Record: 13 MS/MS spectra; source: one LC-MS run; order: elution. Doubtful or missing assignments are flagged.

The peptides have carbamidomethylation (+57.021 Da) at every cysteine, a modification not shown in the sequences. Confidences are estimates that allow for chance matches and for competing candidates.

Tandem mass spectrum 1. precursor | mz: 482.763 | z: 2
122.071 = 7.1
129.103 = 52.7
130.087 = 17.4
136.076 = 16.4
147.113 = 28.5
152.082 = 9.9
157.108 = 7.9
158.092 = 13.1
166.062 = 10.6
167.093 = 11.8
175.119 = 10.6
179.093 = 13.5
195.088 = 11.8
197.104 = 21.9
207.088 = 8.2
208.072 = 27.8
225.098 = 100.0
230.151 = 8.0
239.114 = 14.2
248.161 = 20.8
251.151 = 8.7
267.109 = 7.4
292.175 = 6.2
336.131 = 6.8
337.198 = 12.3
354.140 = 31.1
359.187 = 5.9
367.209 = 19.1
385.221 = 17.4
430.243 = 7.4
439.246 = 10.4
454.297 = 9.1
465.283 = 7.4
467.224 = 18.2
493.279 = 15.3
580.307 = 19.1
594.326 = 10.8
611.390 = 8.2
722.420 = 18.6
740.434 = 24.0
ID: SHELLHTK
Est. probability: 0.99
Modified residues: none
Molecular formula: C42H69N13O13
Assigned peaks: 225.10: b2 | 129.10: y1-H2O | 354.14: b3 | 147.11: y1 | 740.43: y6 | 197.10: a2 | 248.16: y2 | 580.31: b5 | 367.21: y3-H2O | 722.42: y6-H2O | 467.22: b4 | 385.22: y3 | 130.09: y1-NH3 | 493.28: internal HELL | 239.11: internal HT | 439.25: y7^2 | 251.15: internal LH | 207.09: b2-H2O | 611.39: y5 | 230.15: y2-H2O | 430.24: y7-H2O^2 | 465.28: internal LLHT | 267.11: internal HE | 336.13: b3-H2O | 359.19: b6^2

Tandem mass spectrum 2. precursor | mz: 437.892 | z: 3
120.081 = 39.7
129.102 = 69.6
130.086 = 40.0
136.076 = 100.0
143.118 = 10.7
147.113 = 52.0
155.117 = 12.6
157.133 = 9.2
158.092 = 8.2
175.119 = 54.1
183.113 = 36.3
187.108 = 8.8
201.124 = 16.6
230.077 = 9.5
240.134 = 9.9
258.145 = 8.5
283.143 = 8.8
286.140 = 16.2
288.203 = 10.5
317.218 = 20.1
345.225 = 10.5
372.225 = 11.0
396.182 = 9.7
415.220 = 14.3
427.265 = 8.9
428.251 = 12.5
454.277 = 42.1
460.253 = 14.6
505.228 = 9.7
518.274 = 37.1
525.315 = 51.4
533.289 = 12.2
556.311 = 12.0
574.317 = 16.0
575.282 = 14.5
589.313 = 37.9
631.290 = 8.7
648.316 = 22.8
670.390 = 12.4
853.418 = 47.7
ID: KM(+15.99)VEAYEQGLK
Est. probability: 0.90
Modified residues: oxidation on M2
Molecular formula: C57H94N14O19S
Assigned peaks: 136.08: imm(Y) | 129.10: y1-H2O | 147.11: y1 | 130.09: y1-NH3 | 317.22: y3 | 574.32: y5 | 575.28: b5 | 428.25: y4-NH3 | 556.31: y5-H2O | 427.27: y4-H2O

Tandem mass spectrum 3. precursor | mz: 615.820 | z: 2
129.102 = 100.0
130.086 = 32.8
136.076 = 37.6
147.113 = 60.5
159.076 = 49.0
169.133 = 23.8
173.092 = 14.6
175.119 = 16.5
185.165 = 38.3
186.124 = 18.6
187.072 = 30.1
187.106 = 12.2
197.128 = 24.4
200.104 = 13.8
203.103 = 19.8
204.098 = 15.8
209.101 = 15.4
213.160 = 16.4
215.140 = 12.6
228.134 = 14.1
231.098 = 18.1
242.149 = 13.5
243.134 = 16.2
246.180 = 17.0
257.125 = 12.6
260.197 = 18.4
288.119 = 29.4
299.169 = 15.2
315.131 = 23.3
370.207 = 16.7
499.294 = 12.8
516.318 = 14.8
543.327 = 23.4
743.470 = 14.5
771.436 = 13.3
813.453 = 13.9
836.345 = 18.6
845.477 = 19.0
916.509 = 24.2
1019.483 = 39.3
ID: DAQATEVQQLK
Est. probability: 0.99
Modified residues: none
Molecular formula: C51H87N15O20
Assigned peaks: 129.10: y1-H2O | 147.11: y1 | 159.08: a2 | 130.09: y1-NH3 | 187.07: b2 | 916.51: y8 | 315.13: b3 | 845.48: y7 | 260.20: y2 | 370.21: internal QQL | 516.32: y4 | 499.29: y4-NH3

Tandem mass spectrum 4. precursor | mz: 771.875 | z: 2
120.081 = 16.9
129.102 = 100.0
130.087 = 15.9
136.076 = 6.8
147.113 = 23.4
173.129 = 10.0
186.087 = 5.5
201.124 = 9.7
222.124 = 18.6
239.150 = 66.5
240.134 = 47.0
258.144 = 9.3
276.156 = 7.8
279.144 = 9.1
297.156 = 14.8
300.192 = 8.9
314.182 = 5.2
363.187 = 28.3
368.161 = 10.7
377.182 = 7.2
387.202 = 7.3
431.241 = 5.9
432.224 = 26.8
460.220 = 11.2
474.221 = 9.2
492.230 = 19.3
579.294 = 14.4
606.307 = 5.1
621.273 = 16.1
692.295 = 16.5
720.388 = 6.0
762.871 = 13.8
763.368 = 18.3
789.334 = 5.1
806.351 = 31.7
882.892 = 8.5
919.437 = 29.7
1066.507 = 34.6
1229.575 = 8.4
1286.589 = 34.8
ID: QKGYFLNAEESEK
Est. probability: 0.99
Modified residues: none
Molecular formula: C68H103N17O24
Assigned peaks: 129.10: y1-H2O | 239.15: b2-H2O | 240.13: b2-NH3 | 1286.59: y11 | 1066.51: y9 | 806.35: y7 | 919.44: y8 | 363.19: y3 | 147.11: y1 | 492.23: y4 | 763.37: parent-NH3^2 | 120.08: imm(F) | 621.27: y5 | 130.09: y1-NH3 | 297.16: b3-NH3 | 762.87: parent-H2O^2 | 460.22: y8^2 | 368.16: internal GYF | 258.14: y2-H2O | 474.22: y4-H2O | 1229.58: y10 | 276.16: y2 | 136.08: imm(Y) | 186.09: internal NA | 314.18: b3 | 606.31: b5-H2O

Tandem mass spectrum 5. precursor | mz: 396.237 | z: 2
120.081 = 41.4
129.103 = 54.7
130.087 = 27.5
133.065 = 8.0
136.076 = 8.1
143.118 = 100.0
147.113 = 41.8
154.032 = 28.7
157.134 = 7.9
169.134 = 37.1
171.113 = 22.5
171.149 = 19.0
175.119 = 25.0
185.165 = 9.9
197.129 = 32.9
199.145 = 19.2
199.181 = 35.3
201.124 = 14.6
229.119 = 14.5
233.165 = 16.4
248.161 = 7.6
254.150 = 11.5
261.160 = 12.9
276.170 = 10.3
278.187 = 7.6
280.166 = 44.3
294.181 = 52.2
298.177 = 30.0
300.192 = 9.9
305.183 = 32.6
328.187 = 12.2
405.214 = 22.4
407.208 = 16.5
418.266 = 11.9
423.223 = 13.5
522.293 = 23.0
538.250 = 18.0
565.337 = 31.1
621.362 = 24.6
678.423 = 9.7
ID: GLVVEFK
Est. probability: 0.99
Modified residues: none
Molecular formula: C38H62N8O10
Assigned peaks: 143.12: a2 | 129.10: y1-H2O | 294.18: y2 | 147.11: y1 | 120.08: imm(F) | 130.09: y1-NH3 | 621.36: y5 | 522.29: y4 | 171.11: b2 | 405.21: y3-H2O | 423.22: y3 | 328.19: internal VVE | 276.17: y2-H2O

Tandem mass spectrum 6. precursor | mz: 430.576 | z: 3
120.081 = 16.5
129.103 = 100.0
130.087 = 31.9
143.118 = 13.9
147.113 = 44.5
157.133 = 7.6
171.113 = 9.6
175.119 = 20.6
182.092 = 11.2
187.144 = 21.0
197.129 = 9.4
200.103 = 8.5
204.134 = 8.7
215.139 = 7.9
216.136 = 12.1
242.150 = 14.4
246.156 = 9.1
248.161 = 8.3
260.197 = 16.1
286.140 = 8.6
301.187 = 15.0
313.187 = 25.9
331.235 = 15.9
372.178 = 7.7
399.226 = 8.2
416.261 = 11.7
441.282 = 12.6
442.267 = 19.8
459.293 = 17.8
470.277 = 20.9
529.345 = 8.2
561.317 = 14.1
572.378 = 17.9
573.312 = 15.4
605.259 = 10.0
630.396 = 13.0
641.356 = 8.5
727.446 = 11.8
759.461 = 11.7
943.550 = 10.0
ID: MSKEEIIQAIK
Est. probability: 0.99
Modified residues: none
Molecular formula: C56H100N14O18S
Assigned peaks: 129.10: y1-H2O | 147.11: y1 | 130.09: y1-NH3 | 313.19: internal IQA | 442.27: y4-NH3 | 572.38: y5 | 459.29: y4 | 260.20: y2 | 331.24: y3 | 441.28: y4-H2O | 605.26: b5 | 943.55: y8 | 372.18: internal EEI

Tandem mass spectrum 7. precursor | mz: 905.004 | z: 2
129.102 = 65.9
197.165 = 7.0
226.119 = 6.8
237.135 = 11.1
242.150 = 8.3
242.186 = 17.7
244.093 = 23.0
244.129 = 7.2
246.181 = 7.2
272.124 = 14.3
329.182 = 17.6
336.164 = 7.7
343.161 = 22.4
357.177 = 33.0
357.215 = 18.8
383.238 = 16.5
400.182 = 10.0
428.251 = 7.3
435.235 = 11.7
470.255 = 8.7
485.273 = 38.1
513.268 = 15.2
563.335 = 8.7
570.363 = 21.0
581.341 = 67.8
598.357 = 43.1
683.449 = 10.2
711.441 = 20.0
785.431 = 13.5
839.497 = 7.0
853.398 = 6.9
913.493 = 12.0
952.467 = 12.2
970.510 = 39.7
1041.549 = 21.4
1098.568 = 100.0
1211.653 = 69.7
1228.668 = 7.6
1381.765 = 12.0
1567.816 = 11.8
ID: IKDAGIIGAGGAGFPTHVK
Est. probability: 0.99
Modified residues: none
Molecular formula: C82H133N23O23
Assigned peaks: 1098.57: y12 | 1211.65: y13 | 581.34: y5 | 129.10: y1-H2O | 598.36: b6 | 970.51: y10 | 485.27: b5 | 357.18: internal DAGI | 244.09: internal DAG | 1041.55: y11 | 570.36: a6 | 711.44: b7 | 357.22: b3 | 242.19: b2 | 383.24: y3 | 785.43: y7 | 913.49: y9 | 1381.77: y15 | 1567.82: y17 | 435.24: internal PTHV | 237.14: internal HV | 683.45: a7 | 563.34: y5-H2O | 242.15: internal AGI | 336.16: internal PTH | 1228.67: b14 | 428.25: b4 | 244.13: internal KD | 246.18: y2 | 839.50: b9

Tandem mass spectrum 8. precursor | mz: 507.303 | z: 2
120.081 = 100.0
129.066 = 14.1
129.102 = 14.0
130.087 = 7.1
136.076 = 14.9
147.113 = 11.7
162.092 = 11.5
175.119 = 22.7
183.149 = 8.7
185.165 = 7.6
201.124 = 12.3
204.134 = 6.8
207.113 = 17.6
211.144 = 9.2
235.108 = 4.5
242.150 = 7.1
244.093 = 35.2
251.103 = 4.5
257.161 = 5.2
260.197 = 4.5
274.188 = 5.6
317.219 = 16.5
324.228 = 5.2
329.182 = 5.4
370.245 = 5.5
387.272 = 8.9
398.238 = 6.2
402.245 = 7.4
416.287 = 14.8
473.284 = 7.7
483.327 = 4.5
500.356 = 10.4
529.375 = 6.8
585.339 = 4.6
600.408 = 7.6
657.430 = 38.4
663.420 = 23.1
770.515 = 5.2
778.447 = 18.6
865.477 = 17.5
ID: AGDLGAIVGLK
Est. probability: 0.99
Modified residues: none
Molecular formula: C45H80N12O14
Assigned peaks: 657.43: y7 | 244.09: b3 | 317.22: y3 | 416.29: y4 | 129.07: b2 | 129.10: y1-H2O | 147.11: y1 | 600.41: y6 | 130.09: y1-NH3 | 242.15: internal LGA | 529.38: y5 | 770.52: y8 | 260.20: y2

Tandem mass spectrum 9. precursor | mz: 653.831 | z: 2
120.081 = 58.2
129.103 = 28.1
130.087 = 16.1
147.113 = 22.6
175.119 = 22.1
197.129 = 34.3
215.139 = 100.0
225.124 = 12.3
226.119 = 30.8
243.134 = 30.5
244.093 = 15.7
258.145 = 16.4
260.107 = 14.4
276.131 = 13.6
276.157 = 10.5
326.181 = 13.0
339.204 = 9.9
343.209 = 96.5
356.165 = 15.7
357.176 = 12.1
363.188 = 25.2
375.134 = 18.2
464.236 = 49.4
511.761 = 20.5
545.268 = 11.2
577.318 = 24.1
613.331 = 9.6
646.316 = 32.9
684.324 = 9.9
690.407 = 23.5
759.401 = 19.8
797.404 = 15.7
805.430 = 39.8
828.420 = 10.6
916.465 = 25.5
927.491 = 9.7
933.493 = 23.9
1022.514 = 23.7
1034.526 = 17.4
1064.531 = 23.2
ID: ELMQDLLTSEK
Est. probability: 0.99
Modified residues: none
Molecular formula: C55H95N13O21S
Assigned peaks: 215.14: a2 | 464.24: y4 | 805.43: y7 | 243.13: b2 | 129.10: y1-H2O | 916.47: y8-NH3 | 363.19: y3 | 577.32: y5 | 933.49: y8 | 690.41: y6 | 1064.53: y9 | 147.11: y1 | 375.13: internal MQD | 258.15: y2-H2O | 130.09: y1-NH3 | 244.09: internal QD | 356.17: b3-H2O | 260.11: internal MQ | 225.12: b2-H2O | 357.18: internal QDL | 276.16: y2

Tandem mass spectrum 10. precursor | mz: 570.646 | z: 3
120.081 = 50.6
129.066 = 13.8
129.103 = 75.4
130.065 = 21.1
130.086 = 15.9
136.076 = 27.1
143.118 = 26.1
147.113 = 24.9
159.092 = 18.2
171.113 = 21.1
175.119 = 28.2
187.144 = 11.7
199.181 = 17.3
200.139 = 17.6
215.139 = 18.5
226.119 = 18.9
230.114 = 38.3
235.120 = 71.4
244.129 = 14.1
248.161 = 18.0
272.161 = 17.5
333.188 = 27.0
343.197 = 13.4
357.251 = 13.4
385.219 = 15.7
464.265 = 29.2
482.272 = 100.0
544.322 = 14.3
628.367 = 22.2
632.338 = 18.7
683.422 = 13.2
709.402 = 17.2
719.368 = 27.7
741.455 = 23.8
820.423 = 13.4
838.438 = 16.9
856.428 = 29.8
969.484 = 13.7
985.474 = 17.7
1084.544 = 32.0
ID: DKLITGLMENIPHTK
Est. probability: 0.99
Modified residues: none
Molecular formula: C75H128N20O23S
Assigned peaks: 482.27: y4 | 129.10: y1-H2O | 464.27: y4-H2O | 147.11: y1 | 741.46: b7 | 628.37: b6 | 226.12: b2-H2O | 248.16: y2 | 272.16: internal ITG | 709.40: y6 | 838.44: y7 | 130.09: y1-NH3 | 385.22: y3 | 244.13: b2 | 969.48: y8 | 820.42: y7-H2O

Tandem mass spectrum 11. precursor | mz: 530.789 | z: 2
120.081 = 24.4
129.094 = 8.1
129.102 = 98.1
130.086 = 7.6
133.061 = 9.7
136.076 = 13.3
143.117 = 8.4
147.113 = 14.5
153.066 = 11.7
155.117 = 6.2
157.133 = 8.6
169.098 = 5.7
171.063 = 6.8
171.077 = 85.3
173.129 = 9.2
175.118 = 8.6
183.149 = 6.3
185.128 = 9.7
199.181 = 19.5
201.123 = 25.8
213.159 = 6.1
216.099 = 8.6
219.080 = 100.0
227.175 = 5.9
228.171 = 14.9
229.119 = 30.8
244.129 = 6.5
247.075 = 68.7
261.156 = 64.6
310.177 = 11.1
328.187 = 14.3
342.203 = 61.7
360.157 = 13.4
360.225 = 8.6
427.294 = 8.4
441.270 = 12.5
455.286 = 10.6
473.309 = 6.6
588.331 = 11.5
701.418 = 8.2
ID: DMLLDLVKN
Est. probability: 0.99
Modified residues: none
Molecular formula: C46H81N11O15S
Assigned peaks: 219.08: a2 | 247.08: b2 | 261.16: y2 | 342.20: internal LLD | 229.12: internal LD | 201.12: internal LD-CO | 199.18: internal LL-CO | 228.17: internal VK | 328.19: internal DLV | 360.16: b3 | 441.27: internal LDLV | 588.33: y5 | 455.29: internal LLDL | 133.06: y1 | 360.23: y3 | 701.42: y6 | 473.31: y4 | 244.13: y2-NH3 | 213.16: internal LV | 227.18: internal LL

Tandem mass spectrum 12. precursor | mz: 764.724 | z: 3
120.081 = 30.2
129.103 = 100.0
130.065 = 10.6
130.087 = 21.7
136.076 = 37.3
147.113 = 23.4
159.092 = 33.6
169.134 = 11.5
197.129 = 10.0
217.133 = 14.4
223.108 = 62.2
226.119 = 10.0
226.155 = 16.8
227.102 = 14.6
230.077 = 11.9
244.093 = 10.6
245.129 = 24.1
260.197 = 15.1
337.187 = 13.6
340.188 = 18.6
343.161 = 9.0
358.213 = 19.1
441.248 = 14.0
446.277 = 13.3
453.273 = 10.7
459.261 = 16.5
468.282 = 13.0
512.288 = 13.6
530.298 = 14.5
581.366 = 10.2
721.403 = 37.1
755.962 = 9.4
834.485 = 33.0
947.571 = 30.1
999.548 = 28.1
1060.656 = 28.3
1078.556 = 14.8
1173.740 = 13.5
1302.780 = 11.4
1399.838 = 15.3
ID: SYKDNLYTTKDEFLQWIK
Est. probability: 0.90
Modified residues: none
Molecular formula: C107H158N24O32
Assigned peaks: 129.10: y1-H2O | 223.11: a2 | 136.08: imm(Y) | 159.09: imm(W) | 834.49: y6 | 120.08: imm(F) | 147.11: y1 | 130.09: y1-NH3 | 260.20: y2 | 1078.56: y8 | 446.28: y3 | 343.16: internal DNL

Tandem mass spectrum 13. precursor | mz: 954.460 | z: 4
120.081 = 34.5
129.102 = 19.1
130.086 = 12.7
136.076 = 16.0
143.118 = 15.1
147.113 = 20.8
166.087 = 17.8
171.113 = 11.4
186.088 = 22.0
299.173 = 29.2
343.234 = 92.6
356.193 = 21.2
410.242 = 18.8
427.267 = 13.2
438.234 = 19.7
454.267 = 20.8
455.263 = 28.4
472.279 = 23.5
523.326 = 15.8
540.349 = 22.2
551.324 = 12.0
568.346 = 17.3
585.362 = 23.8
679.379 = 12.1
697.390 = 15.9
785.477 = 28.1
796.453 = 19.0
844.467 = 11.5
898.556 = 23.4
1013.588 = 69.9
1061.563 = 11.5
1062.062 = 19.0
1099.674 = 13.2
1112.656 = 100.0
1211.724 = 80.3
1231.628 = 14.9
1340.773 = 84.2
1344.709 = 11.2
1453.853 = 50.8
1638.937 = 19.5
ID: no peptide assigned
Part of the spectrum fits: VGIGQLEVVDLSILEPVK/2 at m/z 954.56, with 147.11: y1 | 343.23: y3 | 455.26: b5 | 472.28: y4 | 568.35: b6 | 585.36: y5 | 697.39: b7 | 785.48: y7 | 796.45: b8 | 898.56: y8 | 1013.59: y9 | 1112.66: y10 | 1211.72: y11 | 1340.77: y12 | 1453.85: y13 | 1638.94: y15

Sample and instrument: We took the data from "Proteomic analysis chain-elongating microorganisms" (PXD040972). The sample: organism: Clostridium kluyveri-dominated enrichment culture; material: cell pellet; medium: mineral medium. The proteins underwent trypsin digestion. Acquisition: HCD on Q Exactive.